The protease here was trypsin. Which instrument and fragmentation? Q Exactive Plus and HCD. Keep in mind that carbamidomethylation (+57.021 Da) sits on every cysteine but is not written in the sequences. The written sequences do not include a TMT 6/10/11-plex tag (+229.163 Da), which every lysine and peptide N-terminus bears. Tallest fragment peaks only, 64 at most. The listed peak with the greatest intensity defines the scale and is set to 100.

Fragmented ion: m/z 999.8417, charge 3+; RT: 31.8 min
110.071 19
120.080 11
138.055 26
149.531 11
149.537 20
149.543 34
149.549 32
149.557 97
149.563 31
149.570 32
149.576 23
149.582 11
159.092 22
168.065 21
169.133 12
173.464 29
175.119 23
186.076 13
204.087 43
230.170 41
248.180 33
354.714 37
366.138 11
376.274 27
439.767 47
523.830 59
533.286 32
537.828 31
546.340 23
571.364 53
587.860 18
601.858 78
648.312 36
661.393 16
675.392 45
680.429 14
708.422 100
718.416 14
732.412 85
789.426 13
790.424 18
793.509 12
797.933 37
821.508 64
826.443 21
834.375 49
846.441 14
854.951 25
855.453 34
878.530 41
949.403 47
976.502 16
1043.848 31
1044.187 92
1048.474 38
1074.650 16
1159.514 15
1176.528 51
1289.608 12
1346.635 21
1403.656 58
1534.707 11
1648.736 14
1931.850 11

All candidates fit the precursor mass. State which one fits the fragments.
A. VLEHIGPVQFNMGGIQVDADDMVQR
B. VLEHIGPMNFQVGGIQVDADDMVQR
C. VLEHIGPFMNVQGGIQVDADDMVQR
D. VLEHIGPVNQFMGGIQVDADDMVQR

Option A. Count of matched b and y ions: 26 for A, 19 for B, 19 for C and 23 for D.

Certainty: 99%
Ions assigned: 708.422: b4, 732.412: b11^2+, 601.858: b9^2+, 821.508: b5, 1403.656: y13, 571.364: b3, 1176.528: y10, 834.375: y7, 439.767: b6^2+, 949.403: y8, 675.392: b10^2+, 878.530: b6, 230.170: tag ion, 1048.474: y9, 797.933: b12^2+, 354.714: b4^2+, 648.312: y5, 855.453: b14^2+ isotope, 533.286: y4, 537.828: b8^2+, 854.951: b14^2+, 175.119: y1, 1346.635: y12, 826.443: b13^2+, 110.071: imm. H, 1074.650: b8, 1648.736: y15, 846.441: b14-NH3^2+, 680.429: a4, 789.426: b12-NH3^2+, 1289.608: y11, 793.509: a5, 1534.707: y14, 120.080: imm. F